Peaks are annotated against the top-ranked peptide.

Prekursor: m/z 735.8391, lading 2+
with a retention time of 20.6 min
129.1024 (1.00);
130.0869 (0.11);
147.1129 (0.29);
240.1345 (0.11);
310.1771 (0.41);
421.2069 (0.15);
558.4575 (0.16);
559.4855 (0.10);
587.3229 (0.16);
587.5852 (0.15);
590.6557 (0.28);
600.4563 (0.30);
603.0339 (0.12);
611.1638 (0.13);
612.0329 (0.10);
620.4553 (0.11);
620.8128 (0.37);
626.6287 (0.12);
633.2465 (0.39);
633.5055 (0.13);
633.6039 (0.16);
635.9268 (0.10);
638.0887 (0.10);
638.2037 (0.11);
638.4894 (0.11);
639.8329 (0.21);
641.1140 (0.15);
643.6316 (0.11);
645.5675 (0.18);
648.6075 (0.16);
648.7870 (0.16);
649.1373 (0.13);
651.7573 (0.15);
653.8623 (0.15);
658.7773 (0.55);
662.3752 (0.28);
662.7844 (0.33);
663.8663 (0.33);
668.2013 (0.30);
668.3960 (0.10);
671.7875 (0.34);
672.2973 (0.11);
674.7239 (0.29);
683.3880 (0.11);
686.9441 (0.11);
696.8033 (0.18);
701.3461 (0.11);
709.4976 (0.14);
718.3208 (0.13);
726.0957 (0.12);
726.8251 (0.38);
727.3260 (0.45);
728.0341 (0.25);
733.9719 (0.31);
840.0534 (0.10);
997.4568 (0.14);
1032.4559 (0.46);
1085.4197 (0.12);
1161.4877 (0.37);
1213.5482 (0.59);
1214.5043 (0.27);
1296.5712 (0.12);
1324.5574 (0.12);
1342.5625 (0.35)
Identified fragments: y1 (147.1129) | y2 (310.1771) | y8 (997.4568) | y10 (1213.5482) | y11 (1342.5625) | y11++ (671.7875) | b9 (1032.4559) | b10 (1161.4877) | b11 (1324.5574) | b11++ (662.7844) | y1-H2O (129.1024) | y1-NH3 (130.0869) | y3-H2O (421.2069) | b2-H2O (240.1345) | a11 (1296.5712) | precursor-H2O++ (726.8251) | precursor-NH3++ (727.3260)
Interpretation: KESEASREDEYK
How sure: almost certain, 99%
Next best: none in contention
PTMs: none | Molecular formula: C60H95N17O26 | Matched intensity: 40% | Protein: Protein phosphatase 1 regulatory subunit 12A (Ppp1r12a, Q9DBR7) | Protein positions: 742-753 | Stretches of unproven order: S3-E4, A5-D9

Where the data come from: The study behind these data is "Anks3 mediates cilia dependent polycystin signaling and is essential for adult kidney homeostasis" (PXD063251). The sample was taken from Mus musculus. The sample: strain: Pkd1 flox/flox; Pax8rtTA; TetOCre; material: primary kidney cell culture; extract: anti-Anks3 immunoprecipitate, 75 kDa gel band. enzyme=trypsin. The mass spectrometer was Q Exactive Plus.